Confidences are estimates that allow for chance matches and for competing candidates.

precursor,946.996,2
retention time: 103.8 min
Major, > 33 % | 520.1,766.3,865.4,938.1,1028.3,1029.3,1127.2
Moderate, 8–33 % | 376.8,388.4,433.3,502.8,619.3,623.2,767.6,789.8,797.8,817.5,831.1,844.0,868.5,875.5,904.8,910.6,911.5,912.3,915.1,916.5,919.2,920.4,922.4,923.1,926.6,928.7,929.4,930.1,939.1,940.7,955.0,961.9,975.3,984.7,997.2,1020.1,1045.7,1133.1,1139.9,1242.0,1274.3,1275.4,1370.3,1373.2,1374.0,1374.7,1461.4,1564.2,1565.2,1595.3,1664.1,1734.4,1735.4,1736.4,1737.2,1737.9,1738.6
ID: (+229.16)-VSSSC(+57.02)DYVFVSGK(+229.16)
Match confidence: confident
Modifications: a TMT 6/10/11-plex tag on the N-terminus, carbamidomethylation on C5 and a TMT 6/10/11-plex tag on K13
Molecular formula: C78[13C]8H135N17[15N]2O26S
Calculated monoisotopic mass: 1891.9755 Da
Explained intensity: 34%
Bonds covered: 5 of 12
Order taken from the database: V1-D6, S11-K13
Annotation:
  433.3 y2 or y6^2+
  520.1 y3
  619.3 y4
  766.3 y5
  865.4 y6
  938.1 precursor-H2O^2+
  1028.3 y7
  1127.2 b8
  1274.3 b9
  1275.4 b9 iso1

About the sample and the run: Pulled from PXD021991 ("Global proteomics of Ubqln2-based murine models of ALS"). Species in the dataset: Homo sapiens and Mus musculus. Sample details: material: hippocampus; tmt channels: Ubqln2 knockout and wild type littermates mixed; method: TMT10-plex SPS-MS3, Orbitrap Fusion; fraction: 10. Digestion was done with trypsin. Fragment ions were generated by CID. Expect fragment mass errors of up to 0.5 m/z.